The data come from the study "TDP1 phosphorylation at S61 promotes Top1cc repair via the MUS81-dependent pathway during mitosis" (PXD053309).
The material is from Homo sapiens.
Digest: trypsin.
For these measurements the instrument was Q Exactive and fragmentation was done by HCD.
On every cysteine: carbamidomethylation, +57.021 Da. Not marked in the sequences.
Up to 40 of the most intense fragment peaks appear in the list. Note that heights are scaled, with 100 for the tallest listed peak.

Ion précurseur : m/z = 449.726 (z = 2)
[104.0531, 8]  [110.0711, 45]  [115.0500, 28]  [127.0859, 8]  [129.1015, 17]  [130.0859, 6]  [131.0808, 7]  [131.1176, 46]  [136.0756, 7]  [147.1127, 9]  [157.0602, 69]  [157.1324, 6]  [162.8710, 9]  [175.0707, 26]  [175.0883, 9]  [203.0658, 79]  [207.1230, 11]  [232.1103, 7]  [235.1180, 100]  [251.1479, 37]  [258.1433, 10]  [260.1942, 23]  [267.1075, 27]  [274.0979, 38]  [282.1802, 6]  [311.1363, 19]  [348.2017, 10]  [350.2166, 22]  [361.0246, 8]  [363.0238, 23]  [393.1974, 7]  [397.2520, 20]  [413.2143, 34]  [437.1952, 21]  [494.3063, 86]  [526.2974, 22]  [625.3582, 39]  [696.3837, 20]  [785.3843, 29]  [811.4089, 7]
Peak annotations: 104.0531 is Imm-M, 110.0711 is Imm-H, 129.1015 is y1-H2O, 130.0859 is y1-NH3, 147.1127 is y1, 175.0707 is a2, 203.0658 is b2, 207.1230 is internal PH-CO, 235.1180 is internal PH, 251.1479 is internal HI, 260.1942 is y2, 274.0979 is b3, 348.2017 is internal PHI, 397.2520 is y3, 437.1952 is internal AMPH, 494.3063 is y4, 625.3582 is y5, 696.3837 is y6, 811.4089 is y7
Interpretation: SN(+0.98)AMPHIK - 99%
PTMs: deamidation on N2 | Molecular formula: C38H63N11O12S | Intensity explained: 60% | Cleavages seen: 7 of 7 | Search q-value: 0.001 | Protein: Tyrosyl-DNA phosphodiesterase 1 (TDP1, Q9NUW8) | Stretches of unproven order: none